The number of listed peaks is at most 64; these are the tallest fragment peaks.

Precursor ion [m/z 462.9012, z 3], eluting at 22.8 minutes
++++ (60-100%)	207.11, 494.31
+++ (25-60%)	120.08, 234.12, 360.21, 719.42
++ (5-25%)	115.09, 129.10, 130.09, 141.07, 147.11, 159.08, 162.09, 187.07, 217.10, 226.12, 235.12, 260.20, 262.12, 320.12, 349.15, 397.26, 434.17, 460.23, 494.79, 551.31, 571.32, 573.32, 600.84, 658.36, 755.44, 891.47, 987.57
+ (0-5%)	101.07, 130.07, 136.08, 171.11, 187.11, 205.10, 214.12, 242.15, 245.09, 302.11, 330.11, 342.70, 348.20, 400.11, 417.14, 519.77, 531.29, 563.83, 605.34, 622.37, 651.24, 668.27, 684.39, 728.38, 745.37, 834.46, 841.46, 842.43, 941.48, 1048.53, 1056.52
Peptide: SFNFGDPQPHIK
Est. probability: 99%
Mass error: +6.5 ppm
From protein: Reductase, iron-sulfur binding subunit, putative (DVU_1287, Q72CJ6)
Protein positions: 172-183
Taxon: Nitratidesulfovibrio vulgaris
Order not fixed by the main ion series: S1-N3
Matched peaks:
207.11 a_2
494.31 y_4
719.42 y_6
120.08 immonium F
360.21 y_6++
234.12 internal FN-CO
891.47 y_8
147.11 y_1
262.12 internal FN
226.12 internal PQ
129.10 y_1-H2O
130.09 y_1-NH3
260.20 y_2
320.12 internal FGD
397.26 y_3
217.10 b_2-H2O
460.23 internal PQPH
434.17 internal NFGD
573.32 internal PQPHI
349.15 b_3
834.46 y_7
519.77 y_9++
348.20 internal PHI
605.34 y_5-NH3
622.37 y_5
101.07 immonium Q
668.27 b_6
651.24 b_6-NH3
205.10 internal FG

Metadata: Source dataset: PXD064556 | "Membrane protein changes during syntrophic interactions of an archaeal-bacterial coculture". Species listed for the study: Nitratidesulfovibrio vulgaris str. Hildenborough and Methanococcus maripaludis S2. The sample: material: whole cells; medium: CCMA medium, anaerobic, 37 °C; time: stationary phase. Protein cleavage by trypsin. MS instrument: Orbitrap Exploris 480 | fragmentation: HCD.